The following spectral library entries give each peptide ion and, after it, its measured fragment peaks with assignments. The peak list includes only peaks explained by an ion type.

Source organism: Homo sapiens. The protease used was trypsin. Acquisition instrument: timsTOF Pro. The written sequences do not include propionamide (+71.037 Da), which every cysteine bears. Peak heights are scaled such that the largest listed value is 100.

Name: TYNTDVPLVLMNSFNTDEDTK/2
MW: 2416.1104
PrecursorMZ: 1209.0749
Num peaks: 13
480.21 2 b4
607.26 2 y5
677.28 2 b6-17
694.30 17 b6
708.31 2 y6
822.34 2 y7
904.44 3 b8
1003.52 5 b9
1056.44 3 y9
1301.52 3 y11
1414.63 2 y12
1822.91 3 y16
2417.12 100 precursor
Probability: 99%

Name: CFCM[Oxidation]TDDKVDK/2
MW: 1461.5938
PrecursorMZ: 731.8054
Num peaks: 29
262.14 5 y2
294.13 19 a2
322.12 4 b2
361.21 6 y3
460.21 1 TDDK internal
468.18 1 a3
489.30 6 y4
496.17 9 b3
539.25 6 y9-64^2+
571.25 5 y9^2+
586.32 2 y5-18
604.33 8 y5
643.21 1 b4
658.75 1 b10^2+
659.26 2 b10^2+ isotope
719.35 7 y6
722.80 2 precursor-18^2+
820.40 13 y7
859.28 3 b6
903.44 7 y8-64
910.31 2 b7-64
967.44 10 y8
1077.49 5 y9-64
1123.47 4 y9-18
1141.49 27 y9
1201.47 4 b9
1288.56 6 y10
1316.49 2 b10
1462.60 100 precursor
Probability: 99%